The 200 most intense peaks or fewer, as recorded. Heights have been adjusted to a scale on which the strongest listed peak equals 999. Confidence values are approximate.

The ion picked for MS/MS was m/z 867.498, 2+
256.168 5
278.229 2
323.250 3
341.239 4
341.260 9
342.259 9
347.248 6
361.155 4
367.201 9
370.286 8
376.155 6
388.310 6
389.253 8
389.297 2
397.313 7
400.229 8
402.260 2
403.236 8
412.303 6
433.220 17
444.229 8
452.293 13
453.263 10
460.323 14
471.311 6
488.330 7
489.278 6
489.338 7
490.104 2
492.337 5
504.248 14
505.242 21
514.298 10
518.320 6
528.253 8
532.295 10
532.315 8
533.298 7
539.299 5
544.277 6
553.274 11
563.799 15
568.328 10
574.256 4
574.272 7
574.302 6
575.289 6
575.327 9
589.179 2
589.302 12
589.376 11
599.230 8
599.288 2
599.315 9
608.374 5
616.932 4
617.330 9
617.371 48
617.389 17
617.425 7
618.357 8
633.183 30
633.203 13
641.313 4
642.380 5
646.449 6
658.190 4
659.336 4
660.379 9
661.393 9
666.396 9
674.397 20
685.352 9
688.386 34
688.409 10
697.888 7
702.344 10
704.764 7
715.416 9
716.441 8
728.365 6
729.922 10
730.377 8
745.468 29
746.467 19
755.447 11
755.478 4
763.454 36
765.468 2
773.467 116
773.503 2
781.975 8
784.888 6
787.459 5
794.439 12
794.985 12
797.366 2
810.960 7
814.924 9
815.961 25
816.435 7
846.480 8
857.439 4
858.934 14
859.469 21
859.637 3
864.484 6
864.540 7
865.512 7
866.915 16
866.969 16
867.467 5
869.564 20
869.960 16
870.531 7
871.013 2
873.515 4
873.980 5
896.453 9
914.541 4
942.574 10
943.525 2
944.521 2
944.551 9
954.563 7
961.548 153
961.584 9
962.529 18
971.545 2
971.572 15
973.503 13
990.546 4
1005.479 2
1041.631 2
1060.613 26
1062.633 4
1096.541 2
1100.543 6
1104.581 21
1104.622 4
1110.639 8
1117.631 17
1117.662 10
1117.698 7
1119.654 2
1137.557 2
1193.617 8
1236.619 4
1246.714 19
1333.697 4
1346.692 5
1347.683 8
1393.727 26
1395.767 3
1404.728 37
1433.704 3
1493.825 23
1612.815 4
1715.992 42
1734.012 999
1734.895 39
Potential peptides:
- LKVFEGVPTPYDKIK (confidence 90%)
PTMs: none
Bond coverage: 11 of 14
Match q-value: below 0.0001
Measured neutral mass: 1732.981 Da
Order not fixed by the main ion series: K2-V3, Y11-D12, K13-I14
Fragment annotation: b3-H2O at 323.250, b3 at 341.260, y3-H2O at 370.286, int PYD at 376.155, b4 at 488.330, int PYDK at 504.248, int PTPYD at 574.256, a5 at 589.376, int PYDKI at 617.330, b5 at 617.371, y5 at 666.396, b6 at 674.397, y12-H2O++ at 688.386, a7 at 745.468, a7 isotope at 746.467, b7-H2O at 755.447, y6 at 763.454, b7 at 773.467, b14++ at 794.439, y14++ at 810.960, y7-H2O at 846.480, y7 at 864.484, b8 at 870.531, y8-H2O at 943.525, y8-NH3 at 944.521, y8 at 961.548, b9 at 971.572, y9 at 1060.613, y10 at 1117.631, b12 at 1346.692, y12 at 1393.727

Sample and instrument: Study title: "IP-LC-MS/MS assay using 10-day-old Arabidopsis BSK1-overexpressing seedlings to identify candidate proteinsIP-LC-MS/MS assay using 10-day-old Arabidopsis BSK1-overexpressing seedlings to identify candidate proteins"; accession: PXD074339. The biological source of the sample is Arabidopsis thaliana. The sample: material: seedlings; time: 10 days; extract: anti-GFP immunoprecipitation. The protease here was trypsin. Which instrument and fragmentation? timsTOF Pro and CID.